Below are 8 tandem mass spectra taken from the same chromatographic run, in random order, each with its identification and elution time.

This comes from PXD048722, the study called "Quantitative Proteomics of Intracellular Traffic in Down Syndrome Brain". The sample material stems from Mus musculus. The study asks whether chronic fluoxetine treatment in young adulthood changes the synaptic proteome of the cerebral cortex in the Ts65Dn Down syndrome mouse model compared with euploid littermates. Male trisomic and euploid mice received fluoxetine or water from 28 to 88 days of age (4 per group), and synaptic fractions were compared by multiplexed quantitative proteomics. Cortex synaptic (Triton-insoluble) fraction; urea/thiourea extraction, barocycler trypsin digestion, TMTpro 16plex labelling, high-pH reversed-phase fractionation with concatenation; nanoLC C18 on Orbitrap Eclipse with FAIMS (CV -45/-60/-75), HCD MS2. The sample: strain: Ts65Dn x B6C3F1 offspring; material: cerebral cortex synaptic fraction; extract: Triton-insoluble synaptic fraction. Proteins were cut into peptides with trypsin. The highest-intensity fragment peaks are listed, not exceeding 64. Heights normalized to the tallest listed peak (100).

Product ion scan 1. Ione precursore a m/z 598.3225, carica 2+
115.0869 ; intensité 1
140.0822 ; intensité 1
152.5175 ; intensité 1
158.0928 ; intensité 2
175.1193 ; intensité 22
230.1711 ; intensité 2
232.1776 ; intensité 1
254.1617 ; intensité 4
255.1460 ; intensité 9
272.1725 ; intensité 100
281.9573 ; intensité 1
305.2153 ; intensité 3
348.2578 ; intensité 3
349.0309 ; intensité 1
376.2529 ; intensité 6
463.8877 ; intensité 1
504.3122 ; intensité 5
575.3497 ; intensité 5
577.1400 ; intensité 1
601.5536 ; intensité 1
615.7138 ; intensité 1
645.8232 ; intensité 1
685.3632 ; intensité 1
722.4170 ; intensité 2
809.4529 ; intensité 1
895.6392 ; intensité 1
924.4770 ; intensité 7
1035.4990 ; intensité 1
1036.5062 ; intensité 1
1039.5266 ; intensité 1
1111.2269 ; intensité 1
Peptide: [TMTpro]-AQAFSDPR
Reliability: near certain, 99%
Fragment ions:
y1-NH3+ 158.0928
y1+ 175.1193
y2-H2O+ 254.1617
y2-NH3+ 255.1460
y2+ 272.1725
intact tag 305.2153
a1+ 348.2578
b1+ 376.2529
b2+ 504.3122
b3+ 575.3497
b4+ 722.4170
b5+ 809.4529
b6+ 924.4770
tR = 56.3 min

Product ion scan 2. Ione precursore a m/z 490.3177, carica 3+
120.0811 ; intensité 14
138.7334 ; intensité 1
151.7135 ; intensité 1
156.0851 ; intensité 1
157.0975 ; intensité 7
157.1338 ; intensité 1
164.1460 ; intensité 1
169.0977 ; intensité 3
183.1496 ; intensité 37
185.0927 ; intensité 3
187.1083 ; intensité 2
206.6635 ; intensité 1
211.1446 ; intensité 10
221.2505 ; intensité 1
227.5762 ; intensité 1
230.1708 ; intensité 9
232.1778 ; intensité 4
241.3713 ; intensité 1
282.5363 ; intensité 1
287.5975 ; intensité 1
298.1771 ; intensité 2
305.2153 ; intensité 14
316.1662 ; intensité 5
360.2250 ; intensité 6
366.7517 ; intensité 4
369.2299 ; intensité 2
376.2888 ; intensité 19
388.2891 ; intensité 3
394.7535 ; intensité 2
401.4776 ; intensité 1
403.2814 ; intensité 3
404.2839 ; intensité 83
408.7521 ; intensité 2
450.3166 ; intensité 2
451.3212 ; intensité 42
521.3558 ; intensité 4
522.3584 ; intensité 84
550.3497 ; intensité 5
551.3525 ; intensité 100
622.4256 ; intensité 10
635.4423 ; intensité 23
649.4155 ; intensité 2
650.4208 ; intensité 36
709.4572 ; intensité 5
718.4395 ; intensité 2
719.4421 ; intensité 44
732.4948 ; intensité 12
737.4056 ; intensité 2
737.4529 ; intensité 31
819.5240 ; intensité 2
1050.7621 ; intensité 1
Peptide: [TMTpro]-VFVSPLAK[TMTpro]
Reliability: near certain, 99%
Fragment ions:
F immonium 120.0811
int(SP-CO) 157.0975
int(VS-H2O) 169.0977
int(PL-CO) 183.1496
int(SP) 185.0927
int(VS) 187.1083
int(PL) 211.1446
int(SPL) 298.1771
intact tag 305.2153
y4++ 366.7517
a1+ 376.2888
b1+ 404.2839
y1+ 451.3212
y2+ 522.3584
b2+ 551.3525
a3+ 622.4256
y3+ 635.4423
b3+ 650.4208
a4+ 709.4572
b4-H2O+ 719.4421
y4+ 732.4948
b4+ 737.4529
y5+ 819.5240
tR = 154.5 min

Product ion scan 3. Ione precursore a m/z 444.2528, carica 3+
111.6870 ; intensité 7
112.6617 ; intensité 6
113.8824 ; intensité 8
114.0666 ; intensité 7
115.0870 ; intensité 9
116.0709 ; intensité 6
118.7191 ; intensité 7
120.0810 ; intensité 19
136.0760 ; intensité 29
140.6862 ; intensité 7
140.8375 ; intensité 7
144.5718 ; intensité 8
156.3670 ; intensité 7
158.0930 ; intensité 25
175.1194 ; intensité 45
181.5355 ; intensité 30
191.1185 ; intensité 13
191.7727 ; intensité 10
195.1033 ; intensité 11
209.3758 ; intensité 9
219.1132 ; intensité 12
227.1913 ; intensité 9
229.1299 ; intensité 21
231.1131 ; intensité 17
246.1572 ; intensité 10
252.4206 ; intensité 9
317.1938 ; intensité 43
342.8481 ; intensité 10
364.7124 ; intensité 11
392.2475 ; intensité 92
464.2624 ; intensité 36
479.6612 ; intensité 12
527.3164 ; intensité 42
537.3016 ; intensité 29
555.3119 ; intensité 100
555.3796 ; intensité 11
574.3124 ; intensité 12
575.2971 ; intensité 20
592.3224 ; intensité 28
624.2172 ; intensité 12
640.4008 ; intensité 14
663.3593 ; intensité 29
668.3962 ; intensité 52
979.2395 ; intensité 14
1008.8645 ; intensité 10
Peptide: [TMTpro]-SYLAQFAAR
Reliability: near certain, 99%
Fragment ions:
F immonium 120.0810
Y immonium 136.0760
y1-NH3+ 158.0930
y1+ 175.1194
int(FA-CO) 191.1185
int(FA) 219.1132
y2-NH3+ 229.1299
y2+ 246.1572
y3+ 317.1938
b1+ 392.2475
y4+ 464.2624
a2+ 527.3164
b2-H2O+ 537.3016
b2+ 555.3119
y5-NH3+ 575.2971
y5+ 592.3224
a3+ 640.4008
y6+ 663.3593
b3+ 668.3962
tR = 123.3 min

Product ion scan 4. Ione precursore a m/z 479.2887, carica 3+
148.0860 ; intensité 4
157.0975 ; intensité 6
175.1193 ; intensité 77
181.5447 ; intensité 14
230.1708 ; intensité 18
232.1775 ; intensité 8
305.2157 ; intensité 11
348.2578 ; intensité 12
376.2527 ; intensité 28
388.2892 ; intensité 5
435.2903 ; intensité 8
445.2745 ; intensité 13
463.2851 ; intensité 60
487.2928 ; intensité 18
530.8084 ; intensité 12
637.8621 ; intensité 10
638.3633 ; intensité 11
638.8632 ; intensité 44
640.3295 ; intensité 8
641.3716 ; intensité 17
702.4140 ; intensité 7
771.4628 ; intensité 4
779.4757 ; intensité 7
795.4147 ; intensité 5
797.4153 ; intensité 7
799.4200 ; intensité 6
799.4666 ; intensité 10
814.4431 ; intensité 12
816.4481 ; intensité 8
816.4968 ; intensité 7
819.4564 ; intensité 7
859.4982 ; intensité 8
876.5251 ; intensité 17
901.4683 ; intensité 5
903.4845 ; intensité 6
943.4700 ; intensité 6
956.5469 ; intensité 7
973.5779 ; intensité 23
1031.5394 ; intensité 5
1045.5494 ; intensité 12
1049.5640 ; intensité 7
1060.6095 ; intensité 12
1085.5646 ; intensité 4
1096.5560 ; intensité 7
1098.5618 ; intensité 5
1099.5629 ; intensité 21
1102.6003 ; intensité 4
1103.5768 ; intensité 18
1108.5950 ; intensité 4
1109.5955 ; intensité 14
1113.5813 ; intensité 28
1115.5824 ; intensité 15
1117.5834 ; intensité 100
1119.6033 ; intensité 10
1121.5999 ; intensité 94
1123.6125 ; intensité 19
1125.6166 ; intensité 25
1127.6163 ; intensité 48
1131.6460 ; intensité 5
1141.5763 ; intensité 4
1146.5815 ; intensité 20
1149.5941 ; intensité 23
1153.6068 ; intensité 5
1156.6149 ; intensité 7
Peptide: [TMTpro]-ASPPGK[TMTpro]DR
Reliability: near certain, 99%
Fragment ions:
y1+ 175.1193
intact tag 305.2157
a1+ 348.2578
b1+ 376.2527
a2+ 435.2903
b2-H2O+ 445.2745
b2+ 463.2851
y6++ 487.2928
y7++ 530.8084
int(PGK[TMTpro]D) 702.4140
y4+ 779.4757
int(PPGK[TMTpro]D) 799.4666
y5-NH3+ 859.4982
y5+ 876.5251
y6-NH3+ 956.5469
y6+ 973.5779
y7+ 1060.6095
tR = 33.9 min

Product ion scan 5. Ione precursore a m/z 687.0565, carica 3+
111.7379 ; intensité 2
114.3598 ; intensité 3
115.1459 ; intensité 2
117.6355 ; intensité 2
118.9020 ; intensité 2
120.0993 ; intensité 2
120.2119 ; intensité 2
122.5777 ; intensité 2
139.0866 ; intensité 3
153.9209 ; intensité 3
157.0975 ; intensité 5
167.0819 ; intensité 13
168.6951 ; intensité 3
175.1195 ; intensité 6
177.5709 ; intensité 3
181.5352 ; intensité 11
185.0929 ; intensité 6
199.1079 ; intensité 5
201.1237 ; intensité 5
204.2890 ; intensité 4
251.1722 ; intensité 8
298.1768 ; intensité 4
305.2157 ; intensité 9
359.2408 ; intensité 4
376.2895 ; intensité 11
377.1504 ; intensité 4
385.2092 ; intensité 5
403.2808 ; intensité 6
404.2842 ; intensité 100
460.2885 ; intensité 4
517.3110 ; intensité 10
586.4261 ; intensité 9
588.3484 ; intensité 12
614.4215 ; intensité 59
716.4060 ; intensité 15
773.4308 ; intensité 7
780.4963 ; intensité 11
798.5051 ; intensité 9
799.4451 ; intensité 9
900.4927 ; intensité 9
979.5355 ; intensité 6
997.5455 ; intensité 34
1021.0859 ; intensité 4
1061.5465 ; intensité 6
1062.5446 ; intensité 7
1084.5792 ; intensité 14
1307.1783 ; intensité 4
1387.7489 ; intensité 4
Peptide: [TMTpro]-VPLPSLSPTM[Oxidation]QAGTIAR
Reliability: near certain, 99%
Fragment ions:
int(PS-CO) 157.0975
int(PS-H2O) 167.0819
y1+ 175.1195
int(PS) 185.0929
int(PT) 199.1079
int(SL) 201.1237
int(LPS) 298.1768
intact tag 305.2157
y3+ 359.2408
a1+ 376.2895
int(TM[Oxidation]Q) 377.1504
int(PSLS) 385.2092
b1+ 404.2842
y4+ 460.2885
y5+ 517.3110
a3+ 586.4261
y6+ 588.3484
b3+ 614.4215
y7+ 716.4060
b5-H2O+ 780.4963
b5+ 798.5051
y8-CH4SO+ 799.4451
y9-CH4SO+ 900.4927
y10-CH4SO+ 997.5455
y10+ 1061.5465
y10+ iso1 1062.5446
y11-CH4SO+ 1084.5792
tR = 151.7 min

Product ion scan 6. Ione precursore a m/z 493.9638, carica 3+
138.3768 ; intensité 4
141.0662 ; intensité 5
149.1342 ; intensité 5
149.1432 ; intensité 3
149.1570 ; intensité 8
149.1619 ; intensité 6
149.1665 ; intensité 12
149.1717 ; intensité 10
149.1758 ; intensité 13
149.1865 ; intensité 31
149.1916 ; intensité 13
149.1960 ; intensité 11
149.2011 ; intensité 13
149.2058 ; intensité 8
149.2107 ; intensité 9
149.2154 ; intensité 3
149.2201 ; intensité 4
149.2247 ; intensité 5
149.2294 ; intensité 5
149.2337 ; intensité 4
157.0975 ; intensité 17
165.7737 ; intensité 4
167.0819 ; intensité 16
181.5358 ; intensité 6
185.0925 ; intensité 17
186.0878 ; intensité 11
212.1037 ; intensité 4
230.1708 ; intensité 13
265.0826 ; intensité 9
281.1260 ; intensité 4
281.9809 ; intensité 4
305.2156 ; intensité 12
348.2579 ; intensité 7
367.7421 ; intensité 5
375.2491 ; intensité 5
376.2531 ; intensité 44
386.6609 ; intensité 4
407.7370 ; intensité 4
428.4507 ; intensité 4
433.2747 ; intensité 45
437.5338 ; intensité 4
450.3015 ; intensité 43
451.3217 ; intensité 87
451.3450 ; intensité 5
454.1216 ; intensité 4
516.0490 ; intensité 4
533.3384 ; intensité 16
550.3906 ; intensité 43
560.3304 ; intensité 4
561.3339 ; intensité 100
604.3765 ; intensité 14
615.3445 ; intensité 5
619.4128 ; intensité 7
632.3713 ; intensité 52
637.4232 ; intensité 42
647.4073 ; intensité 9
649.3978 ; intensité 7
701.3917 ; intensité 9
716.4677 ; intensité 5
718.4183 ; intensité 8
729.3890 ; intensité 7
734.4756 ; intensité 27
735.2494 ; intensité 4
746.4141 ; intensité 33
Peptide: [TMTpro]-AGQANPSVK[TMTpro]
Reliability: near certain, 99%
Fragment ions:
int(PS-CO) 157.0975
int(PS-H2O) 167.0819
int(PS) 185.0925
int(GQ) 186.0878
int(NP) 212.1037
intact tag 305.2156
a1+ 348.2579
y4++ 367.7421
b1+ 376.2531
b2+ 433.2747
y1+ 451.3217
a3+ 533.3384
y2+ 550.3906
b3+ 561.3339
a4+ 604.3765
b4-NH3+ 615.3445
y3-H2O+ 619.4128
b4+ 632.3713
y3+ 637.4232
y4-H2O+ 716.4677
a5+ 718.4183
b5-NH3+ 729.3890
y4+ 734.4756
b5+ 746.4141
tR = 53.9 min

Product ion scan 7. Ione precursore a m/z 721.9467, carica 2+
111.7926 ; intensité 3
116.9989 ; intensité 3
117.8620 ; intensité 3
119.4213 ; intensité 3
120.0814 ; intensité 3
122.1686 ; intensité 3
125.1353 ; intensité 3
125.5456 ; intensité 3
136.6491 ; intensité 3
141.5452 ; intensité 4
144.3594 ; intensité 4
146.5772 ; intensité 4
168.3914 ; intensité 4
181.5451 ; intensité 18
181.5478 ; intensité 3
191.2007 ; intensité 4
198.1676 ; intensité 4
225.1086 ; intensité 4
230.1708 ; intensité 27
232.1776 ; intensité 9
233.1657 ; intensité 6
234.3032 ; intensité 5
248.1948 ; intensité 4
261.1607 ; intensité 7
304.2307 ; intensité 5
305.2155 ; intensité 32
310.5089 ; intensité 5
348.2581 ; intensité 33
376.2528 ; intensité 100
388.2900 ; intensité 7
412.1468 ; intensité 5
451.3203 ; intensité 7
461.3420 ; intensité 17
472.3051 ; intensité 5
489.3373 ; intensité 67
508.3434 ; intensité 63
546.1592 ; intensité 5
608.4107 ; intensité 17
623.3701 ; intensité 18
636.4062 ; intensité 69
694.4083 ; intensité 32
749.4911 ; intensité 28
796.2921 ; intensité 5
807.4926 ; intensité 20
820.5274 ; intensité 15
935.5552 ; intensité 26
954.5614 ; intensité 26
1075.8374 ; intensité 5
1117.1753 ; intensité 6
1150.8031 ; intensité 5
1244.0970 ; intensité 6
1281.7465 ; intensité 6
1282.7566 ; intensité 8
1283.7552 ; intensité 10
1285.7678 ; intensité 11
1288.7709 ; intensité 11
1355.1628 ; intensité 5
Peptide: [TMTpro]-AIFLADGK[TMTpro]
Reliability: near certain, 99%
Fragment ions:
F immonium 120.0814
int(IF-CO) 233.1657
int(IF) 261.1607
intact tag 305.2155
a1+ 348.2581
b1+ 376.2528
y1+ 451.3203
a2+ 461.3420
b2+ 489.3373
y2+ 508.3434
a3+ 608.4107
y3+ 623.3701
b3+ 636.4062
y4+ 694.4083
b4+ 749.4911
y5+ 807.4926
b5+ 820.5274
b6+ 935.5552
y6+ 954.5614
tR = 144.6 min

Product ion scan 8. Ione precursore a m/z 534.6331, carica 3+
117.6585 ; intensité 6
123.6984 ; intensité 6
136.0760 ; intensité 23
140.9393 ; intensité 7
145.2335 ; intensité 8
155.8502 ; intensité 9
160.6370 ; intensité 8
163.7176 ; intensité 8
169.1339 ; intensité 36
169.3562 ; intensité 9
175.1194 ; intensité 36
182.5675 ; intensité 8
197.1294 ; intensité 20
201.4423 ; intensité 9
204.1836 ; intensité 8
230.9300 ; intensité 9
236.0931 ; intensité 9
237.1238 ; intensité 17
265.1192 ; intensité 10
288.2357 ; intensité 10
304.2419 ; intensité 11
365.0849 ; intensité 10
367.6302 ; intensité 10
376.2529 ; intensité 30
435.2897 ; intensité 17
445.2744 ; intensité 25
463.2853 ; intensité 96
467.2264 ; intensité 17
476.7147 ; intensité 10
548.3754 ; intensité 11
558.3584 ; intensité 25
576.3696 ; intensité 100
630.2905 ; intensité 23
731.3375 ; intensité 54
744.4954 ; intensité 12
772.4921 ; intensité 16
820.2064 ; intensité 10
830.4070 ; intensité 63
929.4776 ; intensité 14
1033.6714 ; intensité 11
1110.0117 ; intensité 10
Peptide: [TMTpro]-ASIPVVTYYER
Reliability: near certain, 99%
Fragment ions:
Y immonium 136.0760
int(PV-CO) 169.1339
y1+ 175.1194
int(PV) 197.1294
int(TY-CO) 237.1238
int(TY) 265.1192
b1+ 376.2529
a2+ 435.2897
b2-H2O+ 445.2744
b2+ 463.2853
y3+ 467.2264
a3+ 548.3754
b3-H2O+ 558.3584
b3+ 576.3696
y4+ 630.2905
y5+ 731.3375
a5+ 744.4954
b5+ 772.4921
y6+ 830.4070
y7+ 929.4776
tR = 136.3 min